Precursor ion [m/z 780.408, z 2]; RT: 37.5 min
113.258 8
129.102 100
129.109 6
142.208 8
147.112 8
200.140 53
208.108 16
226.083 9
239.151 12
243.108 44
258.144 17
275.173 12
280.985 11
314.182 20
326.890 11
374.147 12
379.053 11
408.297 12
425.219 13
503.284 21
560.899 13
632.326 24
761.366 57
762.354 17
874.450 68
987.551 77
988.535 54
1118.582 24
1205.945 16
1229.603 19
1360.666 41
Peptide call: AKNQMLIEEEVQK (prob. 0.99)
Molecular formula: C66H114N18O23S; Cleavages seen: 10 of 12; From protein: Ubiquitin carboxyl-terminal hydrolase isozyme L5 (UCHL5, Q9Y5K5); Organism: Homo sapiens; Order taken from the database: A1-K2, E10-V11
Peak annotations:
129.10  y1-H2O
987.55  y8
874.45  y7
761.37  y6
200.14  b2
243.11  int(NQ)
1360.67  y11
632.33  y5
1118.58  y9
503.28  y4
314.18  b3
1229.60  y10-NH3
258.14  y2-NH3
425.22  b4-NH3
275.17  y2
374.15  int(NQM)
147.11  y1

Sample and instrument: The material is from Homo sapiens. Fragmentation used: HCD.